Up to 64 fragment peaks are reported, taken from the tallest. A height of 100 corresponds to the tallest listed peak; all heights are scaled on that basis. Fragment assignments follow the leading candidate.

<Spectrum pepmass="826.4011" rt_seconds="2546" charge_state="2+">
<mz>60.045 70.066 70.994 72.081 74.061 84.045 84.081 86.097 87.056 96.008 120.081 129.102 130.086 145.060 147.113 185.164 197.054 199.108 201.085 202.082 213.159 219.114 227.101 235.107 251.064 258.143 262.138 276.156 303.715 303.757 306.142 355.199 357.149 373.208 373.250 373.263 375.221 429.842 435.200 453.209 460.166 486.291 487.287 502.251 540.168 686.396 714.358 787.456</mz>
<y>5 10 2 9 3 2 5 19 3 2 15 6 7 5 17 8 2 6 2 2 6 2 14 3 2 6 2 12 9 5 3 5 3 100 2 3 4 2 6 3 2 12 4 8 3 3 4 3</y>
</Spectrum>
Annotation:
y1	147.113
y2	276.156
y3	373.208
y4	486.291
y7	787.456
b2	145.060
y1-H2O	129.102
y1-NH3	130.086
y2-H2O	258.143
y3-H2O	355.199
a1	60.045
int PE-CO	199.108
int SN	202.082
int PE	227.101
int NNQ	357.149
imm P	70.066
imm T	74.061
imm E-H2O	84.045
imm K-NH3	84.081
imm L/I	86.097
imm N	87.056
Interpretation: SGSNNNQYTSLLPEK (99%)
Modifications: none | Chemical formula: C69H110N20O27 | Matched intensity: 68% | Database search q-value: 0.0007 | Residues the ladder does not order: S1-G2, S3-Y8, T9-L11

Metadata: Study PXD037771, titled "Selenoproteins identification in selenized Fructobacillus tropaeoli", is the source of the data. Sample origin: Fructobacillus tropaeoli. Conditions of this sample: strain: CRL 2034; material: cell-free extract; medium: MRSf; time: 24 h growth; extract: size-exclusion chromatography selenium peak fraction, trypsin digest. The protease used was trypsin. Acquisition: HCD on Q Exactive HF.